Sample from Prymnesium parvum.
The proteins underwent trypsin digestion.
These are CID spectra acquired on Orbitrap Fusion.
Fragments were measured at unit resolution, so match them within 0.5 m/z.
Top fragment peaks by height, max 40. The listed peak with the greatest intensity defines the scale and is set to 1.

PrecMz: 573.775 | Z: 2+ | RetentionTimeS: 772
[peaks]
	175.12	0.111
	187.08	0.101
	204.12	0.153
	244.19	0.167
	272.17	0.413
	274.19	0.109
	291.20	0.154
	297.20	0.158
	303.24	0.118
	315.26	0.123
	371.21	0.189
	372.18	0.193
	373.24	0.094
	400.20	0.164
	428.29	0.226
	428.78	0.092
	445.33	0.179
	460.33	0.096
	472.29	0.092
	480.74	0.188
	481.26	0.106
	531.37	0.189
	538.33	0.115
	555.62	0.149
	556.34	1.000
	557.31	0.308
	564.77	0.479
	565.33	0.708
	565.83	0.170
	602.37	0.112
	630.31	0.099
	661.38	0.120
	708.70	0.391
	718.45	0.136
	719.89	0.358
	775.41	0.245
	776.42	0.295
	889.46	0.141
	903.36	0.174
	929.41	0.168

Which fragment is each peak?
y(1) +R = 175.12; y(2) +V = 274.19; y(4) +SV = 460.33; y(6) +SN = 661.38; y(7) +G = 718.45; y(8) +G = 775.41; y(9) +N = 889.46; y(9)(2+) = 445.33; y(10)(2+) +A = 480.74; b(2) +GE = 187.08; b(4) +AN = 372.18; y(5)-H2O or b(7)-NH3 = 556.34; prec-H2O(2+) = 564.77

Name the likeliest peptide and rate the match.
GEANGGSNSVVR
Confidence in the match: near certain, 99%